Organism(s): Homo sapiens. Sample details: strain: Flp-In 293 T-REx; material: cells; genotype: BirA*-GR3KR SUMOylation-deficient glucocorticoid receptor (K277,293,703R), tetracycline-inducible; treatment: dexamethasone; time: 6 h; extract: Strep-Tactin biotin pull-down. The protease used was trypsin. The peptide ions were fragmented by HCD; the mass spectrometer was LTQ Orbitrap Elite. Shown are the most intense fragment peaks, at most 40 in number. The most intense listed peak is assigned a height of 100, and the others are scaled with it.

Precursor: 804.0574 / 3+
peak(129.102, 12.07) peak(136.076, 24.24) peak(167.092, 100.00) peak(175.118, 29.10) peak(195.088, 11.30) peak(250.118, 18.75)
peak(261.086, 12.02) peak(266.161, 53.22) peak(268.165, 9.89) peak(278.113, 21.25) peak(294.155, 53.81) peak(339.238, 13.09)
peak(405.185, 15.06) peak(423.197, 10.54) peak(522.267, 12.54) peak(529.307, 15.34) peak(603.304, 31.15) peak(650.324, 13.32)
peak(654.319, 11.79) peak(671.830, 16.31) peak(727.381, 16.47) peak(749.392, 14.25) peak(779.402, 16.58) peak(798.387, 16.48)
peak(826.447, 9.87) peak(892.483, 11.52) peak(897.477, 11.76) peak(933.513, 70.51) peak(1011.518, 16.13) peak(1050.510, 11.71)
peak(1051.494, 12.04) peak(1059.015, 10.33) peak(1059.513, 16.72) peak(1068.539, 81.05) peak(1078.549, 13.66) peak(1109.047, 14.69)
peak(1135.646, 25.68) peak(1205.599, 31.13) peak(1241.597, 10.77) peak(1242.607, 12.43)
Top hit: H[+57.0215]VEVQVFGDHHGNAVYLFER (0.45); else [+57.0215]-HVEVQVFGDHHGNAVYLFER (0.45)
These differ only in where the modification sits.
From protein: Methylcrotonoyl-CoA carboxylase subunit alpha, mitochondrial (MCCC1, Q96RQ3)
Fragment assignments, assuming the first: Y immonium at 136.076, a1+ at 167.092, y1+ at 175.118, HG internal at 195.088, a2+ at 266.161, b2+ at 294.155, b3-H2O+ at 405.185, b3+ at 423.197, b4+ at 522.267, y10++ at 603.304, b5+ at 650.324, b11++ at 671.830, y5+ at 727.381, b6+ at 749.392, prec-NH3+++ at 798.387, y6+ at 826.447, y7+ at 897.477, y8+ at 1011.518, b9-H2O+ at 1050.510, b9-NH3+ at 1051.494, y18++ at 1059.015, y18++ iso1 at 1059.513, y9+ at 1068.539, y10+ at 1205.599